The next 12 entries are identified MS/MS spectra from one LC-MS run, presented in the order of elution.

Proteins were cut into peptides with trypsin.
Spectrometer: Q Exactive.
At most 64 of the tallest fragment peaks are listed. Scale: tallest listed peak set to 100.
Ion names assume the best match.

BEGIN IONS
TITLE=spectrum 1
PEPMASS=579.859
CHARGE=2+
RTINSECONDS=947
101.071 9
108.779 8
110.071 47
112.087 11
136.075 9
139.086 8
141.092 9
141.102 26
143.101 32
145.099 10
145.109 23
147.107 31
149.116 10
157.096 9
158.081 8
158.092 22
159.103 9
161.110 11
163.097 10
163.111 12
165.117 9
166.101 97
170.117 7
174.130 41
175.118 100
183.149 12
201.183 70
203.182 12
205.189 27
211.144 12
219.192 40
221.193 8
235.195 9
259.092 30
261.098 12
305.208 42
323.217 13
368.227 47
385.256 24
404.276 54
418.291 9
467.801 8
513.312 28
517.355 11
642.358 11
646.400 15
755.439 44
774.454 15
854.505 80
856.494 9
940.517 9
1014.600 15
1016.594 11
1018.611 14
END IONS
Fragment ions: 175.118 [y_1 +R], 385.256 [y_3 +PI], 513.312 [y_4 +Q], 642.358 [y_5 +E], 755.439 [y_6 +I], 404.276 [b_1 +(itraq8)-V], 517.355 [b_2 +I], 646.400 [b_3 +E], 774.454 [b_4 +Q], 158.092 [y_1-NH3], 368.227 [y_3-NH3], 854.505 [b_5-NH3], 101.071 [Imm-Q], 112.087 [Imm-R-NH3]
Peptide matches:
- (itraq8)-VIEQPIR: 95%
Modifications: an iTRAQ 8-plex tag on the N-terminus; Calculated monoisotopic mass: 1157.7075 Da; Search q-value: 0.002

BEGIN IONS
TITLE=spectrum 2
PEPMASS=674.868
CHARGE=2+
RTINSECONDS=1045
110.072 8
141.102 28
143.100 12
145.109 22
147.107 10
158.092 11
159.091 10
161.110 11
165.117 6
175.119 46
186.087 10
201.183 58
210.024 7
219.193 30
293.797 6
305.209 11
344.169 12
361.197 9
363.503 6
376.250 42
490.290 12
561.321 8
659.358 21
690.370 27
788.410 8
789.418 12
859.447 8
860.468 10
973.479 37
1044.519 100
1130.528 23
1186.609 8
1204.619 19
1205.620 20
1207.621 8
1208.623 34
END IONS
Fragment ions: 175.119 [y_1 +R], 361.197 [y_2 +W], 659.358 [y_5 +VAQ], 788.410 [y_6 +E], 859.447 [y_7 +A], 973.479 [y_8 +N], 376.250 [b_1 +(itraq8)-A], 490.290 [b_2 +N], 561.321 [b_3 +A], 690.370 [b_4 +E], 860.468 [b_6 +VA], 158.092 [y_1-NH3], 344.169 [y_2-NH3], 159.091 [Imm-W], 305.209 [cleaved tag]
Peptide matches:
- (itraq8)-ANAEVAQWR: 99%
Modifications: an iTRAQ 8-plex tag on the N-terminus; Calculated monoisotopic mass: 1347.7202 Da; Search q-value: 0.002

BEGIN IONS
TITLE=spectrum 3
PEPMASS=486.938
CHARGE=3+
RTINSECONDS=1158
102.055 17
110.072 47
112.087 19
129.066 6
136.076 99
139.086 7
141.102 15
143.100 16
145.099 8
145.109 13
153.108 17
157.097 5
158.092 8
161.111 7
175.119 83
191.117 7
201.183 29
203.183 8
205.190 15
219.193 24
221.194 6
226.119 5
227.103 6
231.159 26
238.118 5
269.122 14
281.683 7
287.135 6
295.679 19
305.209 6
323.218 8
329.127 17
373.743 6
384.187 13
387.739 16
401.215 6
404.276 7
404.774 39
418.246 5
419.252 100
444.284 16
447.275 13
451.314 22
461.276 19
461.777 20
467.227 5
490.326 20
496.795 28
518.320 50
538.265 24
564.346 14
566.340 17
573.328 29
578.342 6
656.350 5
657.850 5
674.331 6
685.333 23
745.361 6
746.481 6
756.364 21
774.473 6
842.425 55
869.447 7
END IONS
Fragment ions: 175.119 [y_1 +R], 467.227 [y_3 +YE], 538.265 [y_4 +A], 685.333 [y_5 +F], 756.364 [y_6 +A], 869.447 [y_7 +I], 231.159 [b_1++ +(itraq8)-R], 295.679 [b_2++ +E], 774.473 [b_4 +IA], 387.739 [b_4++], 461.276 [b_5++ +F], 496.795 [b_6++ +A], 158.092 [y_1-NH3], 287.135 [y_2-NH3], 573.328 [b_2-NH3], 746.481 [a_4], 102.055 [Imm-E], 112.087 [Imm-R-NH3], 136.076 [Imm-Y], 305.209 [cleaved tag], 461.777 [b_5++ M+1]
Peptide matches:
- (itraq8)-REIAFAYER: 99%
Modifications: an iTRAQ 8-plex tag on the N-terminus; Calculated monoisotopic mass: 1457.7934 Da; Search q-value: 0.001

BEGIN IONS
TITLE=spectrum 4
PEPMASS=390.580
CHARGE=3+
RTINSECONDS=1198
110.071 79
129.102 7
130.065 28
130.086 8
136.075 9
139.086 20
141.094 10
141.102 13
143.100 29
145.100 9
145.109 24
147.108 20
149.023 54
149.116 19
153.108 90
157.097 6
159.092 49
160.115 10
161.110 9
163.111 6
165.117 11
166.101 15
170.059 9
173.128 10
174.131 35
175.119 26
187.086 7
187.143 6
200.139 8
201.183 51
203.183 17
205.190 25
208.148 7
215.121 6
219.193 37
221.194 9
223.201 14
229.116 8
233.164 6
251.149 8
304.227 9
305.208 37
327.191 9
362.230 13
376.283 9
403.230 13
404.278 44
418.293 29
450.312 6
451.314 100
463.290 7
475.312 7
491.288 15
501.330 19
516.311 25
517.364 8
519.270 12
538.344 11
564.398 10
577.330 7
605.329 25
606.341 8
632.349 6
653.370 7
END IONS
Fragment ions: 175.119 [y_1 +R], 403.230 [y_3 +VE], 516.311 [y_4 +L], 653.370 [y_5 +H], 327.191 [y_5++], 404.278 [b_1 +(itraq8)-V], 517.364 [b_2 +I], 376.283 [a_1], 110.071 [Imm-H]
Peptide matches:
- (itraq8)-VIHLVER: 95%
Modifications: an iTRAQ 8-plex tag on the N-terminus; Calculated monoisotopic mass: 1168.7235 Da; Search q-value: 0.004

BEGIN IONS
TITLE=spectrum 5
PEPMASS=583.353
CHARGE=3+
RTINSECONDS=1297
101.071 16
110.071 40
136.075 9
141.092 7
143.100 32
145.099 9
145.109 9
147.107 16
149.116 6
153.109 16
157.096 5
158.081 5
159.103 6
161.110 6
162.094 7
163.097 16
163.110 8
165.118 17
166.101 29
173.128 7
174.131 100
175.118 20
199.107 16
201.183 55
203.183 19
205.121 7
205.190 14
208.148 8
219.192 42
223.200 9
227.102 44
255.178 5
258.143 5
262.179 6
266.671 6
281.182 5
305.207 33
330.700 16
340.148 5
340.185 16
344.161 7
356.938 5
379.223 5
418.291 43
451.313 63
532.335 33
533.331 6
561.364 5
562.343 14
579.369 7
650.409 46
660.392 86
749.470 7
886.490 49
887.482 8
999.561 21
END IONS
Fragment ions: 451.313 [y_1 +K(itraq8)], 579.369 [y_2 +Q], 650.409 [y_3 +A], 749.470 [y_4 +V], 418.291 [b_1 +(itraq8)-L], 532.335 [b_2 +N], 660.392 [b_3 +Q], 886.490 [b_5 +PE], 999.561 [b_6 +L], 561.364 [y_2-H2O], 562.343 [y_2-NH3], 340.185 [int PEL], 101.071 [Imm-Q], 305.207 [cleaved tag]
Peptide matches:
- (itraq8)-LNQPELVAQK(itraq8): 99%
Modifications: an iTRAQ 8-plex tag on the N-terminus and an iTRAQ 8-plex tag on K10; Calculated monoisotopic mass: 1747.0453 Da; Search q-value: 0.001

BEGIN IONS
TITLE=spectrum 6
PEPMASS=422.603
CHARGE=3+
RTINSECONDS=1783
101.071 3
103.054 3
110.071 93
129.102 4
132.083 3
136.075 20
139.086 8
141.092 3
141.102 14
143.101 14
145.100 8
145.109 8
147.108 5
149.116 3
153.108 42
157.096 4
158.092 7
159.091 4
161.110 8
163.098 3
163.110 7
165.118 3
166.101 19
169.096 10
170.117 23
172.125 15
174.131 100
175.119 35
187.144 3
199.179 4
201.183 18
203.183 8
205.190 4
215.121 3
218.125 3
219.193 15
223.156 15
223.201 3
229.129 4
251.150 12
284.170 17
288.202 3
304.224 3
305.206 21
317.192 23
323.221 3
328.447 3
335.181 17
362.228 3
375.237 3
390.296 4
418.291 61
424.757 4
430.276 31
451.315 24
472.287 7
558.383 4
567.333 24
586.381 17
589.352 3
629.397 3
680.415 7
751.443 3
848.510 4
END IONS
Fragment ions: 175.119 [y_1 +R], 317.192 [y_3 +AA], 430.276 [y_4 +I], 567.333 [y_5 +H], 284.170 [y_5++], 680.415 [y_6 +L], 751.443 [y_7 +A], 848.510 [y_8 +P], 424.757 [y_8++], 418.291 [b_1 +(itraq8)-L], 586.381 [b_3 +PA], 158.092 [y_1-NH3], 229.129 [y_2-NH3], 390.296 [a_1], 558.383 [a_3], 110.071 [Imm-H]
Peptide matches:
- (itraq8)-LPALHIAAR: 99%
Modifications: an iTRAQ 8-plex tag on the N-terminus; Calculated monoisotopic mass: 1264.7922 Da; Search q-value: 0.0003

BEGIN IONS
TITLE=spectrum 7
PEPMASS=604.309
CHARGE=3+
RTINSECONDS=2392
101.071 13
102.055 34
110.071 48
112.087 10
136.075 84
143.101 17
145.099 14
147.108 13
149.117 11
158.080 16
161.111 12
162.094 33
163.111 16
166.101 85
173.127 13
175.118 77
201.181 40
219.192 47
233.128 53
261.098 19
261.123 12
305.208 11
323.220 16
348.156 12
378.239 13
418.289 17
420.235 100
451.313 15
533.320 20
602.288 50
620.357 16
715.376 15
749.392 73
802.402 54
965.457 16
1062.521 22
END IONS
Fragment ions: 175.118 [y_1 +R], 602.288 [y_4 +YTY], 715.376 [y_5 +I], 802.402 [y_6 +S], 965.457 [y_7 +Y], 1062.521 [y_8 +P], 420.235 [b_1 +(itraq8)-D], 533.320 [b_2 +L], 620.357 [b_3 +S], 749.392 [b_4 +E], 233.128 [int PY-CO], 261.123 [int PY], 102.055 [Imm-E], 112.087 [Imm-R-NH3], 136.075 [Imm-Y], 305.208 [cleaved tag]
Peptide matches:
- (itraq8)-DLSEPYSIYTYR: 99%
Modifications: an iTRAQ 8-plex tag on the N-terminus; Calculated monoisotopic mass: 1809.9092 Da; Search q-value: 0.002

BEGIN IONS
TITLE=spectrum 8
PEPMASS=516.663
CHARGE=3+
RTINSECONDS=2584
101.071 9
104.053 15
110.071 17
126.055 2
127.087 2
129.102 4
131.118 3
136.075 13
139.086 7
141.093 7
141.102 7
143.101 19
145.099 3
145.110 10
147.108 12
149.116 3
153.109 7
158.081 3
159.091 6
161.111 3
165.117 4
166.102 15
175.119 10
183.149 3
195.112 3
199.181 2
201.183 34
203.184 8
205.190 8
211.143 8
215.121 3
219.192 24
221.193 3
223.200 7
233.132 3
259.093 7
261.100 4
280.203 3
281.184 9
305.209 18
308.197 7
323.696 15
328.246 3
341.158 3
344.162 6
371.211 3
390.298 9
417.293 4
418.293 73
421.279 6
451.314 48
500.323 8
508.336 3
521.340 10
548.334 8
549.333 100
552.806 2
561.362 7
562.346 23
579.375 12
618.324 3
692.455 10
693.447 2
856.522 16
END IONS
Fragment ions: 451.314 [y_1 +K(itraq8)], 579.375 [y_2 +Q], 692.455 [y_3 +I], 500.323 [y_6++ +PPL], 418.293 [b_1 +(itraq8)-L], 549.333 [b_2 +M], 856.522 [b_5 +PPL], 561.362 [y_2-H2O], 562.346 [y_2-NH3], 390.298 [a_1], 521.340 [a_2], 183.149 [int PL-CO], 195.112 [int PP], 211.143 [int PL], 308.197 [int PPL], 421.279 [int PPLI], 101.071 [Imm-Q], 104.053 [Imm-M], 305.209 [cleaved tag]
Peptide matches:
- (itraq8)-LMPPLIQK(itraq8): 95%
Modifications: an iTRAQ 8-plex tag on the N-terminus and an iTRAQ 8-plex tag on K8; Calculated monoisotopic mass: 1546.9730 Da; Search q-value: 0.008

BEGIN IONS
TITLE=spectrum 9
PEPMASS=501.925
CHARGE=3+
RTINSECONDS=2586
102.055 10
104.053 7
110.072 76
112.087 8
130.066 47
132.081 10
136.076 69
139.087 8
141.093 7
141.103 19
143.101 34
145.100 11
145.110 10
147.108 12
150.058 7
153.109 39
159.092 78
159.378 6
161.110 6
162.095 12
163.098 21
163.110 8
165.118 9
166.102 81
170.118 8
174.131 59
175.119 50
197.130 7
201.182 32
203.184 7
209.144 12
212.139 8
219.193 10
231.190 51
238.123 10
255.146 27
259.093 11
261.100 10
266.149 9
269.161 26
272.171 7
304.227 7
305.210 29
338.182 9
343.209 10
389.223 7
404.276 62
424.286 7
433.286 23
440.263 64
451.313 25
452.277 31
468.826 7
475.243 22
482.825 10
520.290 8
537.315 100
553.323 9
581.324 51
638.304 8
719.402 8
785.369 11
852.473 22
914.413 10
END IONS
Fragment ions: 175.119 [y_1 +R], 338.182 [y_2 +Y], 475.243 [y_3 +H], 238.123 [y_3++], 638.304 [y_4 +Y], 785.369 [y_5 +F], 914.413 [y_6 +E], 404.276 [b_1 +(itraq8)-V], 719.402 [b_3 +WE], 102.055 [Imm-E], 110.072 [Imm-H], 112.087 [Imm-R-NH3], 136.076 [Imm-Y], 159.092 [Imm-W], 305.210 [cleaved tag]
Peptide matches:
- (itraq8)-VWEFYHYR: 99%
Modifications: an iTRAQ 8-plex tag on the N-terminus; Calculated monoisotopic mass: 1502.7613 Da; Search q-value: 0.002

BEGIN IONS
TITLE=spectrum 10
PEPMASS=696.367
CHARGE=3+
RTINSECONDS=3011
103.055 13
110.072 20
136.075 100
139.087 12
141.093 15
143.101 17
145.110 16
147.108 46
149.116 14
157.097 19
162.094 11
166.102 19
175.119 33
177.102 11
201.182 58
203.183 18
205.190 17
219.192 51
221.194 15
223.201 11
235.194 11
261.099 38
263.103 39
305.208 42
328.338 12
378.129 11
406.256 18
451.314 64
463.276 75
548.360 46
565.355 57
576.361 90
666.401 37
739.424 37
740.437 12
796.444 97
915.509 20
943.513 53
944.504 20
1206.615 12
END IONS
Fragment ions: 451.314 [y_1 +K(itraq8)], 565.355 [y_2 +N], 666.401 [y_3 +T], 406.256 [b_1 +(itraq8)-T], 463.276 [b_2 +G], 576.361 [b_3 +I], 739.424 [b_4 +Y], 796.444 [b_5 +G], 943.513 [b_6 +F], 548.360 [a_3], 378.129 [int FDD], 136.075 [Imm-Y], 305.208 [cleaved tag]
Peptide matches:
- (itraq8)-TGIYGFFDDTTNK(itraq8): 99%
Modifications: an iTRAQ 8-plex tag on the N-terminus and an iTRAQ 8-plex tag on K13; Calculated monoisotopic mass: 2086.0832 Da; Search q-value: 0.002

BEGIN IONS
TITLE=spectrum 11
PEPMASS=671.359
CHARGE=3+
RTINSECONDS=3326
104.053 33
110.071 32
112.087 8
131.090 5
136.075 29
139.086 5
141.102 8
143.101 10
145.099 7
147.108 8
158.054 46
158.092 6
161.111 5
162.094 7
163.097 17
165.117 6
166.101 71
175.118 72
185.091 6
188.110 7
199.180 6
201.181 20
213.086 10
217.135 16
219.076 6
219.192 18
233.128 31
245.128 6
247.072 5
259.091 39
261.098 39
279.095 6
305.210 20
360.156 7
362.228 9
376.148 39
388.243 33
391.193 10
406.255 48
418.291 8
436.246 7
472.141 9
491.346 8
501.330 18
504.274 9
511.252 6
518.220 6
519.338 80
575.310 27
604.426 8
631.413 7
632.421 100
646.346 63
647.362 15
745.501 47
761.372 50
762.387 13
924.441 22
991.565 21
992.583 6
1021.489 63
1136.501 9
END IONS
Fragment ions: 175.118 [y_1 +R], 391.193 [y_3 +TD], 504.274 [y_4 +L], 575.310 [y_5 +A], 646.346 [y_6 +A], 761.372 [y_7 +D], 924.441 [y_8 +Y], 1021.489 [y_9 +P], 511.252 [y_9++], 1136.501 [y_10 +D], 406.255 [b_1 +(itraq8)-T], 519.338 [b_2 +I], 632.421 [b_3 +I], 745.501 [b_4 +L], 991.565 [b_6 +MD], 158.092 [y_1-NH3], 501.330 [b_2-H2O], 491.346 [a_2], 604.426 [a_3], 185.091 [int DP-CO], 213.086 [int DP], 217.135 [int LM-CO], 219.076 [int MD-CO], 245.128 [int LM], 247.072 [int MD], 279.095 [int YD], 360.156 [int LMD], 376.148 [int DPY], 518.220 [int PYDAA], 104.053 [Imm-M], 112.087 [Imm-R-NH3], 136.075 [Imm-Y], 305.210 [cleaved tag]
Peptide matches:
- (itraq8)-TIILMDPYDAALTDR: 99%
Modifications: an iTRAQ 8-plex tag on the N-terminus; Calculated monoisotopic mass: 2011.0603 Da; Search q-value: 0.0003

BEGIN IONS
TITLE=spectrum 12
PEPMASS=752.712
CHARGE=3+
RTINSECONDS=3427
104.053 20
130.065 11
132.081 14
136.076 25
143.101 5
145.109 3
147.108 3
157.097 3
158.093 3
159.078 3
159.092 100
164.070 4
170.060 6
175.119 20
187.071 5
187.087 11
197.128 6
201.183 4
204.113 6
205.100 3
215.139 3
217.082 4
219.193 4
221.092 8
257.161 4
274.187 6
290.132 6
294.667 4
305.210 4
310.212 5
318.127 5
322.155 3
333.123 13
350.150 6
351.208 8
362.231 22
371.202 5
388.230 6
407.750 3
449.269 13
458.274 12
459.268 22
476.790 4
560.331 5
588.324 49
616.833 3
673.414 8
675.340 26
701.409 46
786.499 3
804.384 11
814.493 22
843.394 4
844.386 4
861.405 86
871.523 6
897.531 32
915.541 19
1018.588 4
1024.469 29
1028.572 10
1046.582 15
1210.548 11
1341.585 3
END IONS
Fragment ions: 175.119 [y_1 +R], 274.187 [y_2 +V], 388.230 [y_3 +N], 459.268 [y_4 +A], 675.340 [y_6 +SE], 804.384 [y_7 +E], 861.405 [y_8 +G], 1210.548 [y_10 +W(ox)F], 1341.585 [y_11 +M], 362.231 [b_1 +(itraq8)-G], 588.324 [b_3 +PE], 701.409 [b_4 +L], 814.493 [b_5 +L], 915.541 [b_6 +T], 1046.582 [b_7 +M], 158.093 [y_1-NH3], 257.161 [y_2-NH3], 371.202 [y_3-NH3], 843.394 [y_8-H2O], 844.386 [y_8-NH3], 897.531 [b_6-H2O], 1028.572 [b_7-H2O], 560.331 [a_3], 673.414 [a_4], 786.499 [a_5], 1018.588 [a_7], 187.071 [int GE], 197.128 [int LT-H2O], 215.139 [int LT], 217.082 [int ES], 322.155 [int W(ox)F-CO], 350.150 [int W(ox)F], 104.053 [Imm-M], 159.092 [Imm-W], 305.210 [cleaved tag]
Peptide matches:
- (itraq8)-GPELLTMW(ox)FGESEANVR: 99%
Modifications: an iTRAQ 8-plex tag on the N-terminus and oxidation on W8; Calculated monoisotopic mass: 2255.1199 Da